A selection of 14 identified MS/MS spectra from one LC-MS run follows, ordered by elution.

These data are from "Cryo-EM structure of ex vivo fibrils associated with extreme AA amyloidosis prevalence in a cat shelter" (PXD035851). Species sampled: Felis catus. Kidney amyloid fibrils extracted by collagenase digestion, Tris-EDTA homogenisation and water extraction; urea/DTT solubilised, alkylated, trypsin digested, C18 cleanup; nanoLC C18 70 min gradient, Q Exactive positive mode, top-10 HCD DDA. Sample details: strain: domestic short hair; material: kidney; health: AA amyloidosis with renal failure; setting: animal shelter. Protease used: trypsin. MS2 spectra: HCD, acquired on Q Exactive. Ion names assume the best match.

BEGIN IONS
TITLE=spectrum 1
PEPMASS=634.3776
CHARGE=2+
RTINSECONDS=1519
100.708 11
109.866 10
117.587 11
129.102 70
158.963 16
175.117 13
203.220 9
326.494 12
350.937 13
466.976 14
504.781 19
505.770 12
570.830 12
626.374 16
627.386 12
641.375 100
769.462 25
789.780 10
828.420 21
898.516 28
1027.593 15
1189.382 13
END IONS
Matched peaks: 175.117: y_1, 504.781: y_8-H2O++, 627.386: b_5, 641.375: y_5, 769.462: y_6, 898.516: y_7
Best match: KLQEKPQIQR, high
PTMs: none; Error: -0.1 ppm; Stretches of unproven order: K1-Q3, P6-Q9

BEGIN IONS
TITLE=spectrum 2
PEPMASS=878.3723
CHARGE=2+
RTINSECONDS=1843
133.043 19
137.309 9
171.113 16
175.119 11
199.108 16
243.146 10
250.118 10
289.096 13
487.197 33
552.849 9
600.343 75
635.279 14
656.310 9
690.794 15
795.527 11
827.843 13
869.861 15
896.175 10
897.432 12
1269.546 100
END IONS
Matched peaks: 133.043: Imm-C(cam), 171.113: a_2, 175.119: y_1, 199.108: b_2, 289.096: C(+57.02)Q internal, 487.197: b_4, 600.343: y_6, 635.279: y_11++, 690.794: y_12-NH3++, 827.843: y_14++, 869.861: prec-NH3++, 897.432: y_8, 1269.546: y_11
Best match: TPC(+57.02)QPC(+57.02)DC(+57.02)HPAGSLR, high
PTMs: carbamidomethylation on C3, carbamidomethylation on C6 and carbamidomethylation on C8; Error: +0.8 ppm; Stretches of unproven order: C3-Q4, P5-D7, C8-H9, P10-L14

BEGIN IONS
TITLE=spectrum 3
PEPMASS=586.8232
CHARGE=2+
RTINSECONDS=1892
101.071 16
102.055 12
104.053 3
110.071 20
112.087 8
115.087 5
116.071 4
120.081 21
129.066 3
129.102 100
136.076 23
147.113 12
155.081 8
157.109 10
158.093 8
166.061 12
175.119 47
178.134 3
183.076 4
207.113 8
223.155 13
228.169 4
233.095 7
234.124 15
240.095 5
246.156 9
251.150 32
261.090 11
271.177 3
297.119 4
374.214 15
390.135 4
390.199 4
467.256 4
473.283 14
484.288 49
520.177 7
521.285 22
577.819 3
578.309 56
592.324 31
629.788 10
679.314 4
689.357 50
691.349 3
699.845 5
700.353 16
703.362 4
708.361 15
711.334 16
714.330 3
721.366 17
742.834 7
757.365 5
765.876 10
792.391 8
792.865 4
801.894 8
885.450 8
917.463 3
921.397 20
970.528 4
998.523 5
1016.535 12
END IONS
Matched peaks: 101.071: Imm-Q, 102.055: Imm-E, 112.087: Imm-R-NH3, 157.109: y_1-H2O, 158.093: y_1-NH3, 175.119: y_1, 271.177: y_2-NH3, 467.256: b_4-NH3, 473.283: y_4, 484.288: b_4, 577.819: prec-H2O++, 578.309: prec-NH3++, 689.357: y_6, 700.353: b_6, 885.450: b_8, 917.463: y_8, 970.528: a_9, 998.523: b_9, 1016.535: y_9
Best match: RVLDSEGQLR, very high
PTMs: none; Error: +0.8 ppm; Stretches of unproven order: L3-D4, S5-E6, G7-Q8

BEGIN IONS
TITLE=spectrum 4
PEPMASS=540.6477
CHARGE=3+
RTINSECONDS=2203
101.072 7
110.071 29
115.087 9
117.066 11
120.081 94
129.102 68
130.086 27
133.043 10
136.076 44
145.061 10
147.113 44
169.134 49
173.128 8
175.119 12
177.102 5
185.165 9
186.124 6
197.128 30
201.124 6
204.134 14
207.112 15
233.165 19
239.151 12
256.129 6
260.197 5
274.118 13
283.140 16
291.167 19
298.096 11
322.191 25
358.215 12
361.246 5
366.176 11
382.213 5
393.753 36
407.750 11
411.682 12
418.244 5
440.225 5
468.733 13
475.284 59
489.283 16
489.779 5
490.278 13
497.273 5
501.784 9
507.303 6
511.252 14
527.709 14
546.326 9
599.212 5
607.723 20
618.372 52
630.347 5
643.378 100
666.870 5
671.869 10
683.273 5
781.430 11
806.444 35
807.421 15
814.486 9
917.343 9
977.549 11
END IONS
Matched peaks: 101.072: Imm-Q, 120.081: b_2-NH3++, 129.102: y_1-H2O, 130.086: y_1-NH3, 136.076: Imm-Y, 147.113: y_1, 169.134: PV-CO internal, 197.128: PV internal, 239.151: b_2-NH3, 260.197: y_2, 283.140: PGQ internal, 322.191: y_6++, 358.215: b_6++, 361.246: y_3, 407.750: b_7++, 489.283: b_8++, 490.278: b_4, 497.273: PGQTI internal, 501.784: y_9++, 546.326: y_5, 618.372: b_5, 630.347: b_11++, 643.378: y_6, 671.869: b_12-H2O++, 806.444: y_7, 814.486: b_7, 977.549: b_8
Best match: VRFSKPVYPGQTIK, very high
PTMs: none; Error: +1.1 ppm; Stretches of unproven order: V1-S4, G10-Q11

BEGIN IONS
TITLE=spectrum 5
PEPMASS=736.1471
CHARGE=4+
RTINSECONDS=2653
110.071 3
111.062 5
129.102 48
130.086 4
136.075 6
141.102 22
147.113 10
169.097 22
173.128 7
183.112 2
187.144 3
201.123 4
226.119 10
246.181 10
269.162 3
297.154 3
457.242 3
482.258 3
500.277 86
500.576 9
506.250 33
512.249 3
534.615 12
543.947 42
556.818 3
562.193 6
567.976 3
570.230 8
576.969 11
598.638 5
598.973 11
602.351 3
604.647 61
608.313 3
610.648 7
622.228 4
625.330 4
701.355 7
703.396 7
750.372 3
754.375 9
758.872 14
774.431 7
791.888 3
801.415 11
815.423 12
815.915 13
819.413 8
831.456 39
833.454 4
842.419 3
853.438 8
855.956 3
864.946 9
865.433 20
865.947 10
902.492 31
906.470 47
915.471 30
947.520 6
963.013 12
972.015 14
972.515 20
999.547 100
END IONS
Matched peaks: 110.071: Imm-H, 129.102: y_1-H2O, 130.086: y_1-NH3, 136.075: Imm-Y, 141.102: PA-CO internal, 147.113: y_1, 169.097: PA internal, 173.128: VT-CO internal, 183.112: VT-H2O internal, 201.123: VT internal, 226.119: PAG internal, 246.181: y_2, 297.154: PAGA internal, 500.277: y_10++, 506.250: b_15+++, 512.249: PAGATN internal, 543.947: b_16+++, 556.818: y_11++, 570.230: PGYHD internal, 576.969: b_17+++, 602.351: y_5, 610.648: b_18+++, 701.355: b_14++, 703.396: y_6, 758.872: b_15++, 774.431: y_7, 801.415: b_9-H2O, 819.413: b_9, 831.456: y_8, 864.946: b_17++, 902.492: y_9, 906.470: b_18-H2O++, 915.471: b_18++, 947.520: b_10, 963.013: b_19-H2O++, 972.015: b_19++, 972.515: b_19++ M+1, 999.547: y_10
Best match: KTSGSVTSAKPGYHDIVTIPAGATNIEVK, very high
PTMs: none; Error: +1.2 ppm; Stretches of unproven order: K1-A9, P11-H14, N25-E27

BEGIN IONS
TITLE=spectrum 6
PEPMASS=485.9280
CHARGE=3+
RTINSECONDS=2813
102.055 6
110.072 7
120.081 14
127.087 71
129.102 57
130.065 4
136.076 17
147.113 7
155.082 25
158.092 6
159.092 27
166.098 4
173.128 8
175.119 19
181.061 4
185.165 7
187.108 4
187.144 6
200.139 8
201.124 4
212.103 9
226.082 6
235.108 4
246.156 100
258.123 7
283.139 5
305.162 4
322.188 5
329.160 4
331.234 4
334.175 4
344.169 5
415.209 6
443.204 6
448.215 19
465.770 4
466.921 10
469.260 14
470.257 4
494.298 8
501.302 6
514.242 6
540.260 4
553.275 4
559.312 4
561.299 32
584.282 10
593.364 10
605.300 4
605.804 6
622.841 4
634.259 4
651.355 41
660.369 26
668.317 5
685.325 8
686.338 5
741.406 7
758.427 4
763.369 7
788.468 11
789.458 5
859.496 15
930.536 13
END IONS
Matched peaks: 127.087: a_2, 155.082: b_2, 158.092: y_1-NH3, 159.092: Imm-W, 173.128: IS-CO internal, 175.119: y_1, 200.139: AK internal, 201.124: IS internal, 212.103: b_3, 246.156: y_2, 258.123: AW internal, 283.139: PGGA internal, 329.160: AWA internal, 448.215: y_4, 465.770: y_9++, 466.921: y_14+++, 540.260: PGGAWA internal, 561.299: y_5, 622.841: y_12++, 651.355: y_13++, 660.369: y_6, 668.317: b_8, 788.468: y_7, 859.496: y_8, 930.536: y_9
Best match: GPGGAWAAKVISDAR, very high
PTMs: none; Error: -0.6 ppm; Stretches of unproven order: G4-W6, S12-D13

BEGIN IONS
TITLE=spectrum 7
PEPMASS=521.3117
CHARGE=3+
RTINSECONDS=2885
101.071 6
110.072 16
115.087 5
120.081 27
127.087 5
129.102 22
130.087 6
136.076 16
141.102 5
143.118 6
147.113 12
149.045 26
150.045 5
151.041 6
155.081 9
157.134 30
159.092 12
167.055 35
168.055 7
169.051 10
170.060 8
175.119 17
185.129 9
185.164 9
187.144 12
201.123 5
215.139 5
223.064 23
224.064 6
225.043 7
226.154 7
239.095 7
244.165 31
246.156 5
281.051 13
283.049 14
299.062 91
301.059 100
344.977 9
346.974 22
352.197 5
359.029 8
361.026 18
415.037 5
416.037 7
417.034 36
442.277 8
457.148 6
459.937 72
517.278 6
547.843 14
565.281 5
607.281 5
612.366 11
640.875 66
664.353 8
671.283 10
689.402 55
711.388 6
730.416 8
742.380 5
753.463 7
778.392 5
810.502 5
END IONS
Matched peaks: 101.071: Imm-Q, 157.134: a_2, 175.119: y_1, 185.129: b_2, 459.937: y_12+++, 547.843: y_9++, 612.366: y_10++, 640.875: y_11++, 689.402: y_12++
Best match: ALPGEQRPLQALIR, high
PTMs: none; Error: +2.1 ppm; Stretches of unproven order: A1-L2, Q6-I13

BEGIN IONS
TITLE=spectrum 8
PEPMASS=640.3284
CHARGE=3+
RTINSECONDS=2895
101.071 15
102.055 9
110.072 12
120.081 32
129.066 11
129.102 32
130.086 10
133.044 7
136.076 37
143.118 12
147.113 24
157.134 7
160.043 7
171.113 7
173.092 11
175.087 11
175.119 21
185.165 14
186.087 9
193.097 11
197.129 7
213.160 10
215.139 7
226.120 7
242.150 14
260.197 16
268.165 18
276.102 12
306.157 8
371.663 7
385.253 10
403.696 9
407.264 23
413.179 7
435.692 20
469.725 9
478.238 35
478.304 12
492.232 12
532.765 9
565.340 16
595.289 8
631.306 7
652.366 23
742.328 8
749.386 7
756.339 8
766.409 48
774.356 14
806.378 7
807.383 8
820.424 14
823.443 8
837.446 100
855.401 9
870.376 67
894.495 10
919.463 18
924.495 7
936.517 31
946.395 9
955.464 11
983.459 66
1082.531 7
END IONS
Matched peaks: 101.071: a_2, 102.055: Imm-E, 110.072: Imm-H, 120.081: Imm-F, 129.066: b_2, 129.102: y_1-H2O, 130.086: y_1-NH3, 143.118: VA-CO internal, 147.113: y_1, 171.113: VA internal, 185.165: IV-CO internal, 186.087: AN internal, 197.129: LT-H2O internal, 213.160: IV internal, 215.139: LT internal, 260.197: y_2, 276.102: b_3, 407.264: y_3, 435.692: b_8++, 478.304: y_4, 492.232: b_9++, 532.765: b_10-H2O++, 565.340: y_5, 652.366: y_6, 749.386: y_7-NH3, 756.339: b_7, 766.409: y_7, 806.378: b_8-CH4SO, 820.424: y_8-NH3, 837.446: y_8, 870.376: b_8, 919.463: b_9-CH4SO, 936.517: y_9, 955.464: a_9, 983.459: b_9, 1082.531: b_10
Best match: GAM(+15.99)LTHENIVANSSAFLK, very high
PTMs: oxidation on M3; Error: +0.8 ppm; Stretches of unproven order: G1-A2, L4-E7

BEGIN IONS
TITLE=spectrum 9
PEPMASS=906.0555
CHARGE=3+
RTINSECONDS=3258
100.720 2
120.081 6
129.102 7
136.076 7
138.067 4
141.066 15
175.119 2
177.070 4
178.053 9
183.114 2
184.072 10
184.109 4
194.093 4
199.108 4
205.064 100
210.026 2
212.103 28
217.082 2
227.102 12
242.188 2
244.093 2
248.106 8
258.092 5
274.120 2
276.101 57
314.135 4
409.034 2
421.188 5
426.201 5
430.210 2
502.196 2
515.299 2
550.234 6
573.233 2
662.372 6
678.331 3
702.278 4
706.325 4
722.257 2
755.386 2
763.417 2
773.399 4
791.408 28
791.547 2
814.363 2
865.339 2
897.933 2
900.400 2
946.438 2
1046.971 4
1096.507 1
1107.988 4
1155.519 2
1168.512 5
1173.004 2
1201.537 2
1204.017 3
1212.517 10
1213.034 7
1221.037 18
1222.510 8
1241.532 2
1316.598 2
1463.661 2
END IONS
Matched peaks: 120.081: Imm-F, 136.076: Imm-Y, 141.066: b_2-CH4SO, 177.070: a_2, 199.108: PE-CO internal, 205.064: b_2, 212.103: b_3-CH4SO, 217.082: y_2-H2O, 227.102: PE internal, 244.093: NE internal, 248.106: a_3, 258.092: b_3-H2O, 276.101: b_3, 314.135: PES internal, 502.196: b_5, 573.233: PESGMA internal, 722.257: y_7, 1107.988: y_20++, 1201.537: y_11, 1212.517: y_22-NH3++, 1221.037: y_22++, 1241.532: b_23++, 1463.661: y_13
Best match: M(+15.99)GAPESGMAEYLFDKHTLGNSDNES, high
PTMs: oxidation on M1; Error: +0.7 ppm; Stretches of unproven order: M1-G2, P4-E5, S6-L12, F13-D14, K15-L18, G19-N23, E24-S25

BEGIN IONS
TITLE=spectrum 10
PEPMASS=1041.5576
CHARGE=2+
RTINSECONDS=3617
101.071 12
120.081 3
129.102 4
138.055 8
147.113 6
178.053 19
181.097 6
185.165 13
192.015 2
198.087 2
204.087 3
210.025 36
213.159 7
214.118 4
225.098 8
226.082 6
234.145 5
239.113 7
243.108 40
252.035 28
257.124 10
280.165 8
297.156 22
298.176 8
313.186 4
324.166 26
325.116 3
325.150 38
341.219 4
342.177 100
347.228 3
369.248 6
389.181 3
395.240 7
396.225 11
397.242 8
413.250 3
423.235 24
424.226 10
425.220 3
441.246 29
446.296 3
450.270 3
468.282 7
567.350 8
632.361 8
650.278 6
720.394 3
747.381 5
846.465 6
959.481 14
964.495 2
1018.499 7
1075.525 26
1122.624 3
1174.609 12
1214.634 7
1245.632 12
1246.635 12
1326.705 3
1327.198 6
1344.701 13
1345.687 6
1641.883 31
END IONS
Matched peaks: 101.071: a_1, 129.102: y_1-H2O, 147.113: y_1, 185.165: VL-CO internal, 213.159: VL internal, 214.118: NV internal, 225.098: b_2-H2O, 226.082: b_2-NH3, 234.145: y_2, 243.108: b_2, 280.165: VPT-H2O internal, 298.176: VPT internal, 313.186: NVV internal, 324.166: b_3-H2O, 325.150: b_3-NH3, 342.177: b_3, 347.228: y_3, 369.248: VVAV internal, 397.242: VVPT internal, 413.250: a_4, 423.235: b_4-H2O, 441.246: b_4, 446.296: y_4, 468.282: PTVVA internal, 567.350: PTVVAV internal, 632.361: y_6, 747.381: y_7, 1018.499: y_10, 1075.525: y_11, 1245.632: y_13, 1246.635: y_13 M+1, 1344.701: y_14, 1641.883: y_17
Best match: QNVVPTVVAVGGDVDADVLSK, very high
PTMs: none; Error: +0.1 ppm; Stretches of unproven order: Q1-N2, P5-V7, A9-V10, G12-V14, A16-D17

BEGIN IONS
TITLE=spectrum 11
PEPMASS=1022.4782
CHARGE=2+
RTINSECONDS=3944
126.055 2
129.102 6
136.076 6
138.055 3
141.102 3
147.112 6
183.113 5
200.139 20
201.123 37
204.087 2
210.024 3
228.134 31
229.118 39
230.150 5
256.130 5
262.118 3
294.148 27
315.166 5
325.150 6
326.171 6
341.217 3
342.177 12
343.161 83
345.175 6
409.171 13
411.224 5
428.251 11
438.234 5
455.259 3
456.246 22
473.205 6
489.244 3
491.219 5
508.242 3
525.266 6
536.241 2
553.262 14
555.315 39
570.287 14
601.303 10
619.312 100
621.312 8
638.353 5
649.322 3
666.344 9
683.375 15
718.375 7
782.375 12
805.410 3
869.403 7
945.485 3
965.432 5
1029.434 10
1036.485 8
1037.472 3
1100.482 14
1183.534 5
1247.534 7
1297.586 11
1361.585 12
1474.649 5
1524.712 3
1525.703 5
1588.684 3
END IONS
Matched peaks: 129.102: y_1-H2O, 136.076: Imm-Y, 147.112: y_1, 200.139: LN-CO internal, 201.123: a_2, 228.134: LN internal, 229.118: b_2, 230.150: y_2-CH4SO, 262.118: NF internal, 294.148: y_2, 315.166: a_3, 325.150: b_3-H2O, 326.171: PLD internal, 341.217: LNI internal, 342.177: NIN internal, 343.161: b_3, 345.175: y_3-CH4SO, 409.171: y_3, 428.251: a_4, 438.234: b_4-H2O, 455.259: LNIN internal, 456.246: b_4, 473.205: PLDM(+15.99) internal, 489.244: NINF internal, 553.262: b_5-NH3, 555.315: y_5-CH4SO, 570.287: b_5, 601.303: y_5-H2O, 619.312: y_5, 666.344: b_6-NH3, 683.375: b_6, 718.375: y_6-CH4SO, 782.375: y_6, 805.410: y_7-CH4SO, 869.403: y_7, 965.432: y_8-CH4SO, 1029.434: y_8, 1100.482: y_9, 1247.534: y_10, 1297.586: y_11-CH4SO, 1361.585: y_11, 1524.712: y_13-CH4SO
Best match: DLNININFAC(+57.02)SYPLDM(+15.99)K, very high
PTMs: carbamidomethylation on C10 and oxidation on M16; Error: -1.1 ppm; Stretches of unproven order: D1-L2, P13-L14

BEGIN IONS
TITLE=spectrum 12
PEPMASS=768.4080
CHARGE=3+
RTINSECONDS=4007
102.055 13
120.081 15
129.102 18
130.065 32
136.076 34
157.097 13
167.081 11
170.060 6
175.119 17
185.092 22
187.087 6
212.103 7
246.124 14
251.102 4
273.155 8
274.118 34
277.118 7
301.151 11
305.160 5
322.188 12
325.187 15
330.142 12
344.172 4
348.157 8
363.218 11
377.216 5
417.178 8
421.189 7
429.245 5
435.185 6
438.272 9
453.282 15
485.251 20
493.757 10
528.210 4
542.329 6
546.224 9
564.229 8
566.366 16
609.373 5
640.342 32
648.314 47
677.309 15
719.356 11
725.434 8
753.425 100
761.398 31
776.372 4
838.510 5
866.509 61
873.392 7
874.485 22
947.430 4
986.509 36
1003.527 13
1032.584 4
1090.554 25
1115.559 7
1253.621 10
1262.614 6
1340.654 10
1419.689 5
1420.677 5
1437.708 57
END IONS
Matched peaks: 102.055: Imm-E, 120.081: Imm-F, 129.102: GV-CO internal, 136.076: Imm-Y, 157.097: GV internal, 167.081: PS-H2O internal, 175.119: y_1, 185.092: PS internal, 212.103: PN internal, 251.102: SY internal, 273.155: a_4, 301.151: b_4, 305.160: y_2-NH3, 322.188: y_2, 325.187: PNI internal, 348.157: PSY internal, 377.216: b_8++, 429.245: b_5, 435.185: PSYS internal, 438.272: PNII internal, 453.282: KPNI internal, 485.251: y_3, 493.757: y_7-NH3++, 564.229: PSYSE internal, 640.342: b_7, 648.314: y_4, 719.356: y_11++, 725.434: a_8, 753.425: b_8, 761.398: y_5, 838.510: a_9, 866.509: b_9, 874.485: y_6, 1003.527: y_7, 1032.584: b_11-H2O, 1090.554: y_8, 1253.621: y_9, 1340.654: y_10, 1419.689: y_11-H2O, 1420.677: y_11-NH3, 1437.708: y_11
Best match: SGGVKPNIIPSYSELIYYFR, very high
PTMs: none; Error: +1.0 ppm; Stretches of unproven order: S1-V4, P6-N7

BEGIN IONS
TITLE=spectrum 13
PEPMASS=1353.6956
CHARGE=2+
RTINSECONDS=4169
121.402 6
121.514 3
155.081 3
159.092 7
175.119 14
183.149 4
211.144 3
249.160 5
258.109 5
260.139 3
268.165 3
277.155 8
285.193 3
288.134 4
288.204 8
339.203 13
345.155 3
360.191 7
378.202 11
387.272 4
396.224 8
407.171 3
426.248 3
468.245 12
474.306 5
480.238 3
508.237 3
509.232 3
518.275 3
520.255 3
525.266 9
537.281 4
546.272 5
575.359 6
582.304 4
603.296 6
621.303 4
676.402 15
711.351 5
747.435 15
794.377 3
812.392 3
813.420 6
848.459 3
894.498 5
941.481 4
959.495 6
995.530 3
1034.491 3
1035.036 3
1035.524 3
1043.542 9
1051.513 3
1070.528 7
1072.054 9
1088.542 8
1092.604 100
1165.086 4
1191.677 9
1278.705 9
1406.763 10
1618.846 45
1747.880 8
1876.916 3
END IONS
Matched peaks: 155.081: GP internal, 159.092: Imm-W, 175.119: y_1, 183.149: PL-CO internal, 211.144: PL internal, 249.160: a_2, 258.109: QE internal, 260.139: TW-CO internal, 268.165: GPL internal, 277.155: b_2, 288.134: TW internal, 288.204: y_2, 339.203: PLQ internal, 345.155: TWG internal, 360.191: b_3-H2O, 378.202: b_3, 387.272: y_3, 396.224: GPLQ internal, 468.245: PLQE internal, 474.306: y_4, 546.272: b_4-H2O, 603.296: b_5-H2O, 621.303: b_5, 676.402: y_6, 747.435: y_7, 813.420: b_7-H2O, 894.498: y_8, 941.481: b_8-H2O, 959.495: b_8, 1035.036: y_19-NH3++, 1043.542: y_19++, 1070.528: b_9-H2O, 1072.054: y_20++, 1088.542: b_9, 1092.604: y_10, 1165.086: y_21++, 1191.677: y_11, 1278.705: y_12, 1406.763: y_13, 1618.846: y_15, 1747.880: y_16
Best match: YLTWGPLQEPDQSVPTFATTSVLR, very high
PTMs: none; Error: +2.4 ppm; Stretches of unproven order: Y1-L2, P6-Q8, P10-D11, P15-T16

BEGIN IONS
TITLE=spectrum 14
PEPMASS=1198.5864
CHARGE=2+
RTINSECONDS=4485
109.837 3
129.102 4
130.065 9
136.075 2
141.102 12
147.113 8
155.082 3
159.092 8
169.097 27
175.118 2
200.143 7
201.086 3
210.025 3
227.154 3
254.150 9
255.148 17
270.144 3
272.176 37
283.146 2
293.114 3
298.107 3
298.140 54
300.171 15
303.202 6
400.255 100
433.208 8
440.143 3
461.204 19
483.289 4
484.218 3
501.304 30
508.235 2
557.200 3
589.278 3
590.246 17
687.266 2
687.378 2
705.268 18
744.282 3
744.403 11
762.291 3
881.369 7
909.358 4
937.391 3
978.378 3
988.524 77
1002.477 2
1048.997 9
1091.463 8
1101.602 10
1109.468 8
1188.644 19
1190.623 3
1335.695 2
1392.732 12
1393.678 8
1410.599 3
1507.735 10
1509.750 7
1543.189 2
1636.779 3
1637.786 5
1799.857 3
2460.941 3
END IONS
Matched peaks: 129.102: y_1-H2O, 136.075: Imm-Y, 141.102: PA-CO internal, 147.113: y_1, 155.082: PG internal, 159.092: Imm-W, 169.097: PA internal, 201.086: AE internal, 254.150: PGV internal, 272.176: a_2, 293.114: EY internal, 298.140: PAE internal, 300.171: b_2, 303.202: y_3, 400.255: y_4, 461.204: PAEY internal, 483.289: y_5-H2O, 501.304: y_5, 589.278: PFGWT internal, 590.246: PAEYE internal, 687.378: y_6, 705.268: PAEYED internal, 744.403: y_7, 988.524: y_9, 1048.997: y_19++, 1101.602: y_10, 1188.644: y_11, 1335.695: y_12, 1392.732: y_13, 1507.735: y_14, 1636.779: y_15, 1637.786: y_15 M+1, 1799.857: y_16
Best match: WLPAEYEDGFSLPFGWTPGVK, very high
PTMs: none; Error: +2.4 ppm; Stretches of unproven order: W1-L2, P3-E5, P13-F14, G19-V20